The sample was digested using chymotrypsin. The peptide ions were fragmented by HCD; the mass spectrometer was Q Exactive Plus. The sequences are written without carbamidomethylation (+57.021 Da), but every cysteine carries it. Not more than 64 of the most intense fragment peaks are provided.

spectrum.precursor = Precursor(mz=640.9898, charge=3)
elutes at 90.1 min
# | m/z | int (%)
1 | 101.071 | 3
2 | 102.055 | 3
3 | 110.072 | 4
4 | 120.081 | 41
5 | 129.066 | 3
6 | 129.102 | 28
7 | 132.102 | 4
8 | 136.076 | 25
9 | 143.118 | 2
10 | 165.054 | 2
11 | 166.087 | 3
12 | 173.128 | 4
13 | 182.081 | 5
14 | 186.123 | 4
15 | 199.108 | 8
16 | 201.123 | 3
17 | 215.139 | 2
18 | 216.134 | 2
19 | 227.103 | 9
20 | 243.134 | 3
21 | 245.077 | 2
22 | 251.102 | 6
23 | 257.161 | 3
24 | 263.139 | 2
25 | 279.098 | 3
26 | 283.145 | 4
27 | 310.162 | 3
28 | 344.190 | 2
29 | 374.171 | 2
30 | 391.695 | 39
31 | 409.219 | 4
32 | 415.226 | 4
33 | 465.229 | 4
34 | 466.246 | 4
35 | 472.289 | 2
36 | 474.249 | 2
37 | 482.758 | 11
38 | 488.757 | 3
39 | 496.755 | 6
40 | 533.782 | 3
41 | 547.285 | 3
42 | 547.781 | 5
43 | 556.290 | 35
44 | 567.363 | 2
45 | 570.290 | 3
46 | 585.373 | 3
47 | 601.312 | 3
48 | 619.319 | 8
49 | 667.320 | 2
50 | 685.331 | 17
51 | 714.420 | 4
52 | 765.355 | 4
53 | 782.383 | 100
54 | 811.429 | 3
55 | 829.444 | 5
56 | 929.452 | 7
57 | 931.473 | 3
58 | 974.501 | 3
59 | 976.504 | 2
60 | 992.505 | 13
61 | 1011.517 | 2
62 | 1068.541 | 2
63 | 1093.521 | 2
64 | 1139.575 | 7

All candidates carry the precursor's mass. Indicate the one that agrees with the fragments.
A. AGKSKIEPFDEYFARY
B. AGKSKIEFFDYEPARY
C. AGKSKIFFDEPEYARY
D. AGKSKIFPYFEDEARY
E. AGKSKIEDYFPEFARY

Which one? E, AGKSKIEDYFPEFARY. b and y ions matched: 9 for A, 8 for B, 7 for C, 7 for D and 20 for E.

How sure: 99%
Peak assignments: {"y_6": 782.383, "b_3-H2O++": 120.081, "y_6++": 391.695, "y_4": 556.290, "immonium Y": 136.076, "y_5": 685.331, "b_9": 992.505, "internal-PE": 227.103, "internal-PE-CO": 199.108, "y_7": 929.452, "b_10": 1139.575, "internal-DY-CO": 251.102, "b_9++": 496.755, "y_1": 182.081, "b_8": 829.444, "internal-GK": 186.123, "y_3": 409.219, "b_8++": 415.226, "b_7": 714.420, "y_7++": 465.229, "y_6-NH3": 765.355, "b_8-H2O": 811.429, "a_2": 101.071, "b_6": 585.373, "internal-PEFAR": 601.312, "b_2": 129.066, "b_10++": 570.290, "immonium E": 102.055, "internal-IE": 243.134, "internal-DY": 279.098, "b_3": 257.161, "b_9-H2O": 974.501, "internal-ED": 245.077, "internal-KS": 216.134, "b_5": 472.289, "b_4": 344.190, "y_5-H2O": 667.320, "internal-IE-CO": 215.139, "internal-FPE": 374.171, "b_6-H2O": 567.363}